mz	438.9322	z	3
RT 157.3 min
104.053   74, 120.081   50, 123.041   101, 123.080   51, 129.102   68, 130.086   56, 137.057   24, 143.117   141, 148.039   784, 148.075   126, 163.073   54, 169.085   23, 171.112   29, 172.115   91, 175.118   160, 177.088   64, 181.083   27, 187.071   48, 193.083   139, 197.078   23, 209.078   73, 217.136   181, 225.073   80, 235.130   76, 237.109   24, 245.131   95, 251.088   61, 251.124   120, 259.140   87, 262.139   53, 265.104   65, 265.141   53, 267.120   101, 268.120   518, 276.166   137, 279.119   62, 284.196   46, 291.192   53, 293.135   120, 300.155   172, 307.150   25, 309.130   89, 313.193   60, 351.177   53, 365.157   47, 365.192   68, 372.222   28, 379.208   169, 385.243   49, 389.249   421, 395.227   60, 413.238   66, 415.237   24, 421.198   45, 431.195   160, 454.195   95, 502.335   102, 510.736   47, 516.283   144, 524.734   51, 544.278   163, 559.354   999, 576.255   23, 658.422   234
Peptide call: MIEGLLVGLLTR
Match probability: 0.99
Other candidates: nothing close
Modified residues: none | Molecular formula: C59H107N15O16S | Calculated mass: 1313.7741 Da | Share of listed intensity explained: 44% | Precursor neutral mass: 1313.775 Da | Order not shown by the fragments: M1-I2, E3-G4
Interpreted peaks: y1+ = 175.118; y2+ = 276.166; y3+ = 389.249; y4+ = 502.335; y5+ = 559.354; y6+ = 658.422; b2+ = 245.131; b4+ = 431.195; b5+ = 544.278; y2-NH3+ = 259.140; y3-NH3+ = 372.222; a2+ = 217.136; a5+ = 516.283; internal-GLL = 284.196; internal-IEG = 300.155; internal-GLLT = 385.243; internal-IEGL = 413.238; immonium M = 104.053

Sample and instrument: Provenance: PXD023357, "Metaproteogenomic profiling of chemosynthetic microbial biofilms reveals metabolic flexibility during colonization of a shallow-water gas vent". Sample conditions: organism: microbial mat metagenome (Epsilon- and Gammaproteobacteria); material: filamentous microbial biofilm; setting: shallow-water marine gas vent, about 3 m depth; extract: total protein, Laemmli buffer and urea, in-gel trypsin digest; method: label-free nanoLC-MS/MS, C18, Q Exactive HF, data-dependent acquisition. The digest was prepared with trypsin.